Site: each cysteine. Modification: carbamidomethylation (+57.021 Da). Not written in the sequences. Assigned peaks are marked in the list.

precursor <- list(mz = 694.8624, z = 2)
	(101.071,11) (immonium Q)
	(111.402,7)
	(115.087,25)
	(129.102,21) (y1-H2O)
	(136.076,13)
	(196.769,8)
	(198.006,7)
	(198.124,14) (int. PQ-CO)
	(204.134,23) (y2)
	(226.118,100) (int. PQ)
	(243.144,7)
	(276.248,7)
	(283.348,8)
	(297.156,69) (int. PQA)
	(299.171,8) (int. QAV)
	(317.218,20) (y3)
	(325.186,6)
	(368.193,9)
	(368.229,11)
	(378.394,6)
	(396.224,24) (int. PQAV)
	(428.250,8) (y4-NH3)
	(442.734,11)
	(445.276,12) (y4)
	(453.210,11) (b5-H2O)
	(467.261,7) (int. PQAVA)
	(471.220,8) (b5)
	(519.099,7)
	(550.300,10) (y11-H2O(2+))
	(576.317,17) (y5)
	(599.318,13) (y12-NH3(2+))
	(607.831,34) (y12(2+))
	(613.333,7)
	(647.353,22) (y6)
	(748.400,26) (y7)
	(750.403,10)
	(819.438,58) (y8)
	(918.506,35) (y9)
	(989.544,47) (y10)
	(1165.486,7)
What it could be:
* SSPQAVATAMQLGK (prob. 99%)
Precursor mass error: -1.9 ppm
Share of listed intensity explained: 79%
Bonds covered: 10 of 13
Observed mass: 1387.710 Da
Stretches of unproven order: P3-Q4, G13-K14

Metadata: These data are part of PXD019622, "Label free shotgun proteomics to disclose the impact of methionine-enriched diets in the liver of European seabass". The analysed material came from Dicentrarchus labrax. The protein sample was treated with trypsin for digestion. Which instrument? Q Exactive.